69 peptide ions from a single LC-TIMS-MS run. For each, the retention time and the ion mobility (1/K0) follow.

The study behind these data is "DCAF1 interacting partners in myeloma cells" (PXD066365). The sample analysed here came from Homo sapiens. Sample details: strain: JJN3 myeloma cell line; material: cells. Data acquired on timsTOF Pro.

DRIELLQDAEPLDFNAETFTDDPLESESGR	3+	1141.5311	106.7	1.075
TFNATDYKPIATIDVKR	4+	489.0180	66.6	0.797
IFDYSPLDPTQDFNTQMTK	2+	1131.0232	97.3	1.211
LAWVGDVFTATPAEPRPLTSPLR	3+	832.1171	99.4	0.974
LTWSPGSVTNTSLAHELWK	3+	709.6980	94.0	0.937
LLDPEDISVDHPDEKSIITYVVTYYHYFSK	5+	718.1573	110.7	0.950
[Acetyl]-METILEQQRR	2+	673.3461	72.9	0.967
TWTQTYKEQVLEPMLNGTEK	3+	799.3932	84.9	0.926
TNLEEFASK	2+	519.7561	49.7	0.813
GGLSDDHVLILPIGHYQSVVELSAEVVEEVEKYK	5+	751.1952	113.5	1.051
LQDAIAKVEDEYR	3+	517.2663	63.6	0.801
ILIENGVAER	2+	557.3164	52.0	0.876
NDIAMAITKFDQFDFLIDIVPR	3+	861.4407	117.0	1.075
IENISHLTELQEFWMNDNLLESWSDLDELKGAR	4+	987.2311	113.0	1.038
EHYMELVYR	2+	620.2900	58.6	0.900
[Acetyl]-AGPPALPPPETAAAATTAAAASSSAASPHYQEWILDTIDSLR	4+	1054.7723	114.7	1.219
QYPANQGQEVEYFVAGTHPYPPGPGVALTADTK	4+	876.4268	92.9	0.996
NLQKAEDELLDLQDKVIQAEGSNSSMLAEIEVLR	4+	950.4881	111.3	0.927
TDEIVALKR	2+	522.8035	41.2	0.855
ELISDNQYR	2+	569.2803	46.0	0.878
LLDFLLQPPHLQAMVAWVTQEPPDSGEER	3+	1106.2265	114.5	1.084
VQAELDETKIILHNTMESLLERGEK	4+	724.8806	99.1	0.927
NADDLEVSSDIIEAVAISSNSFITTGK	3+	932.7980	115.2	1.113
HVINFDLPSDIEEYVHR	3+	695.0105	94.7	0.936
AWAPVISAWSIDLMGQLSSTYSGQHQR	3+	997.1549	112.7	1.122
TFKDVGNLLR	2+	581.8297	62.3	0.906
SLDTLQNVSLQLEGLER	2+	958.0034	100.0	1.135
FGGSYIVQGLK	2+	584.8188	70.9	0.885
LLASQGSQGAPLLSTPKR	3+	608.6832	57.5	0.899
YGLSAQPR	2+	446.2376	37.6	0.795
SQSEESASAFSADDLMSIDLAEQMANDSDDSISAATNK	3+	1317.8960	108.6	1.159
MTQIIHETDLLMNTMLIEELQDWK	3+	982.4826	114.9	1.051
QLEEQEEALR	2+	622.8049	44.1	0.886
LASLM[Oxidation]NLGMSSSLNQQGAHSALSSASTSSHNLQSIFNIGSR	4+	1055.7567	97.3	1.122
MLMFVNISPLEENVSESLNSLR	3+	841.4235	113.4	1.065
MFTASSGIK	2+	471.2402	44.5	0.781
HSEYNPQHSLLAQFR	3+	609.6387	60.5	0.863
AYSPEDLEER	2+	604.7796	51.0	0.883
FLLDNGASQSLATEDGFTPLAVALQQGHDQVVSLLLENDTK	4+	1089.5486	116.4	1.239
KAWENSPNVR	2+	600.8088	32.9	0.872
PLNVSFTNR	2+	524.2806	55.6	0.847
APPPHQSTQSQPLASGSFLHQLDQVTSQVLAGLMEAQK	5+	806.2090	115.1	1.035
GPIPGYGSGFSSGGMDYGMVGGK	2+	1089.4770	89.6	1.168
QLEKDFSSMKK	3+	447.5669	34.7	0.732
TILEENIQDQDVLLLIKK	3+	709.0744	96.7	0.948
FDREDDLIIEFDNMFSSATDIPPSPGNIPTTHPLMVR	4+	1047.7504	112.3	0.994
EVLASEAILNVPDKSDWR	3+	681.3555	87.8	0.874
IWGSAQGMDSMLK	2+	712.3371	80.7	0.966
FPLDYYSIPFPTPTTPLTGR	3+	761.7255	109.2	0.911
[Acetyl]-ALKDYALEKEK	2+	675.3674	51.3	0.977
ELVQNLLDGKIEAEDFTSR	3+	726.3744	95.7	0.885
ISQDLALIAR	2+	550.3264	67.3	0.840
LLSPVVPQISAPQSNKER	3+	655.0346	70.4	0.845
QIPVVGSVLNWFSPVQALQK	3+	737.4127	114.4	0.957
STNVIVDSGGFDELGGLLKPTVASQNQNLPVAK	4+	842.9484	100.8	1.048
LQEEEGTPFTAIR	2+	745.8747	68.5	0.970
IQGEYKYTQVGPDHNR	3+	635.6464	39.3	0.852
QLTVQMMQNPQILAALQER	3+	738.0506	100.0	0.976
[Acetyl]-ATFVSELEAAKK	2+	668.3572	89.5	0.970
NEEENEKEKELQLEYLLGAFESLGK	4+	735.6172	107.7	0.929
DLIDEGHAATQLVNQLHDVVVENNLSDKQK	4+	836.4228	101.0	1.050
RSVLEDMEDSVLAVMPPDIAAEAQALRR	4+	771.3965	115.2	0.986
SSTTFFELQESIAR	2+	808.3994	89.7	1.019
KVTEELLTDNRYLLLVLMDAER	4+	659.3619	107.3	0.893
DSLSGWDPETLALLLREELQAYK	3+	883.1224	116.6	1.099
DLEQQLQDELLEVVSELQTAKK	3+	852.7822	118.1	1.053
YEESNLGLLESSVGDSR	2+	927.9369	81.6	1.115
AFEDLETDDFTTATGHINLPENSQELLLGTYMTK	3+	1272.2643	107.3	1.194
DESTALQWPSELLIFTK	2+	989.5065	113.3	1.140